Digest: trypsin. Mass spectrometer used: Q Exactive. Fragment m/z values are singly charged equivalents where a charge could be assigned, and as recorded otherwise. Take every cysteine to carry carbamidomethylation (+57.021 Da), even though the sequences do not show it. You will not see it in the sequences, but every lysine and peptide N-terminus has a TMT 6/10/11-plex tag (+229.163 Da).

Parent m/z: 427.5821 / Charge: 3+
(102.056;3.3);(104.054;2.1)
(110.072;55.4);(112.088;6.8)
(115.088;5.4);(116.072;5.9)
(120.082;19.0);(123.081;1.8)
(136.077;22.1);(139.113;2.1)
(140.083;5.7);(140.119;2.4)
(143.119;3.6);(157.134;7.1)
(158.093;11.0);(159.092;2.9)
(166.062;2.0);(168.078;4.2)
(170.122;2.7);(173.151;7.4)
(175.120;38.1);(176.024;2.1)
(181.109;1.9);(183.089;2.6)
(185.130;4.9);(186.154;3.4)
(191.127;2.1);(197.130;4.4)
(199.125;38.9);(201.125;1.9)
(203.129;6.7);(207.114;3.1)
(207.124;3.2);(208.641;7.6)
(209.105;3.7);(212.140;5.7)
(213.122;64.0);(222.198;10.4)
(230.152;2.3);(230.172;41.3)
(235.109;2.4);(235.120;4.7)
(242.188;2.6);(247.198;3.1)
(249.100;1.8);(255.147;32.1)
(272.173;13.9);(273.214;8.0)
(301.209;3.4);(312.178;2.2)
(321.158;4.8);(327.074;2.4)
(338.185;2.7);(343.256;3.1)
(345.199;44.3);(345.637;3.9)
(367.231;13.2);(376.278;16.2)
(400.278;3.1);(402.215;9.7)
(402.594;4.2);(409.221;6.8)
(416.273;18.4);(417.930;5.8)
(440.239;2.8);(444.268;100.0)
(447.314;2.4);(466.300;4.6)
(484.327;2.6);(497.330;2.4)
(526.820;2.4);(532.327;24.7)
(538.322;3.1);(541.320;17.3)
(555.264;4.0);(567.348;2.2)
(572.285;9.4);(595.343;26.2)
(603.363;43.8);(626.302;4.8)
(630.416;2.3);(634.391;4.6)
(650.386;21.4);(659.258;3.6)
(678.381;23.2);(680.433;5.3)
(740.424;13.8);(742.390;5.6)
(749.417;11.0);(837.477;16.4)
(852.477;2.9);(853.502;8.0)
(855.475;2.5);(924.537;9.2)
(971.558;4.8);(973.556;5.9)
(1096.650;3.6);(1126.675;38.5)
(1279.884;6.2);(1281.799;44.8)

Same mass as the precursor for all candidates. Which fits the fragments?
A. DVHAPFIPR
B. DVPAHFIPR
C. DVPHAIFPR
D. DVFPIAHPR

C, that is, DVPHAIFPR. Matching the b and y ions to the spectrum gives 7 for A, 9 for B, 11 for C and 5 for D.

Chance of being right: 99%
Peak annotations: 175.12 (y1), 272.17 (y2), 532.33 (y4), 603.36 (y5), 740.42 (y6), 837.48 (y7), 345.20 (b1), 444.27 (b2), 541.32 (b3), 678.38 (b4), 749.42 (b5), 158.09 (y1-NH3), 255.15 (y2-NH3), 402.22 (y3-NH3), 416.27 (a2), 650.39 (a4), 157.13 (internal AI-CO), 181.11 (internal HA-CO), 185.13 (internal AI), 197.13 (internal VP), 207.12 (internal PH-CO), 209.11 (internal HA), 235.12 (internal PH), 110.07 (imm. H), 112.09 (imm. R-NH3), 120.08 (imm. F), 230.17 (tag ion)